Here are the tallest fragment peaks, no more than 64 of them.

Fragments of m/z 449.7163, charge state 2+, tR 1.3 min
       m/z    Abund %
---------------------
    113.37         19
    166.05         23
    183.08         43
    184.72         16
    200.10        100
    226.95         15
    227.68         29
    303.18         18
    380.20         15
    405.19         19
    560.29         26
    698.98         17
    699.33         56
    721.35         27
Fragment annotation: 200.10 -> b3 | 699.33 -> y6 | 405.19 -> y8-H2O^2
Rank 1: AGADPPDQK
How sure: uncertain, 60%
Runners-up: nothing close
Observed mass: 897.418 Da

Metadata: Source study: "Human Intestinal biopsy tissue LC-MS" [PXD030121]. Species: Homo sapiens. Sample details: material: colon biopsy tissue; clinical group: severe ulcerative colitis; treatment: none (no infliximab history). Protease used: trypsin. Recorded with HCD fragmentation (instrument: Orbitrap Exploris 480).